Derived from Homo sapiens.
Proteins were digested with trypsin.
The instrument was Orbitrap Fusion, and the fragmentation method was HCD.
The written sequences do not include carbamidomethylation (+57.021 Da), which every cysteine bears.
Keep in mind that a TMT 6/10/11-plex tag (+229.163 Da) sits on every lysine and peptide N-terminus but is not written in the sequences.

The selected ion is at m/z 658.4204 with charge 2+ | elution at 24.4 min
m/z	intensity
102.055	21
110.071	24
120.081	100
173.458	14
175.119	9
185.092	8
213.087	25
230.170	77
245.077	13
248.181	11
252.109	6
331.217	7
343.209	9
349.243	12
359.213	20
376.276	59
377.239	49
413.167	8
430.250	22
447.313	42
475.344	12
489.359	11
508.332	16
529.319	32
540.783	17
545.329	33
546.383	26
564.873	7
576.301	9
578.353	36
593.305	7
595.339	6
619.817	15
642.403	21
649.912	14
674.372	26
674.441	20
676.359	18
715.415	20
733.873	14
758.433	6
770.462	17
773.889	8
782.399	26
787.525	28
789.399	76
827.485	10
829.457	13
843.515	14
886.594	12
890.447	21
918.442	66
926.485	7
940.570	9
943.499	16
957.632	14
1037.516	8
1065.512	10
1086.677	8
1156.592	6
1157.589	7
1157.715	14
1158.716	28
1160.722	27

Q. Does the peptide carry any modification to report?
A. Negative.

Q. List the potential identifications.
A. EAVLQGLK
Conf.: 0.99

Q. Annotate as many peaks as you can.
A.
* 102.055 = E immonium
* 230.170 = cleaved tag
* 331.217 = a1
* 359.213 = b1
* 376.276 = y1
* 430.250 = b2
* 489.359 = y2
* 529.319 = b3
* 546.383 = y3
* 642.403 = b4
* 649.912 = parent-NH3^2
* 674.441 = y4
* 770.462 = b5
* 787.525 = y5
* 827.485 = b6
* 886.594 = y6
* 940.570 = b7
* 957.632 = y7
Looks chimeric with: FPAEDEFPDLSAHNNHMAK (4+, m/z 657.83): y2 447.313, b3 545.329, y3 578.353, b4 674.372, y4 715.415, b5 789.399, y5 829.457, b6 918.442, y6 943.499, b7 1065.512